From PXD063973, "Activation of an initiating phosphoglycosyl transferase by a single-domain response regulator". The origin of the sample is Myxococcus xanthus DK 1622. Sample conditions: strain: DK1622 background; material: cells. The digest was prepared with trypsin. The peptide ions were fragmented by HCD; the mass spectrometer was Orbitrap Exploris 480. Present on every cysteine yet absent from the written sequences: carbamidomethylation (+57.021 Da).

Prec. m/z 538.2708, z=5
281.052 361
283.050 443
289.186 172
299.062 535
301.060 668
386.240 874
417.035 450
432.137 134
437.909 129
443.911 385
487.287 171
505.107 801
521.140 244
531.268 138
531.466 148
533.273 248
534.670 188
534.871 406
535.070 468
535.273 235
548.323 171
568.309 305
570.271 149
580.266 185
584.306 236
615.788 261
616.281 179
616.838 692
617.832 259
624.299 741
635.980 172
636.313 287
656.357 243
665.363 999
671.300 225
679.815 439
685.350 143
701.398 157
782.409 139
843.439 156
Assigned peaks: 289.186 -> y3 | 386.240 -> y4 | 487.287 -> y5 | 584.306 -> y6 | 685.350 -> y7 | 782.409 -> y8 | 568.309 -> y12++ | 616.838 -> y13++ | 665.363 -> y14++ | 443.911 -> y14+++ | 432.137 -> b4 | 580.266 -> b11++ | 615.788 -> b12++ | 679.815 -> b13++ | 635.980 -> b19+++ | 656.357 -> y14-H2O++ | 671.300 -> b13-NH3++ | 534.670 -> p-H2O^5 | 534.871 -> p-NH3^5 | 548.323 -> internal PPPKGA | 535.070 -> p-NH3^5 isotope | 535.273 -> p-NH3^5 2nd isotope | 636.313 -> b19+++ isotope
Possible sequences:
1. SDNDTKKPTGDAQPPPKGAPTD[Dehydrated]TPAAK, 25%
2. SDNDTKKPTGDAQPPPKGAPT[Dehydrated]DTPAAK, 15%
Too few site-determining ions to place the modification firmly.
Measured neutral mass: 2686.318 Da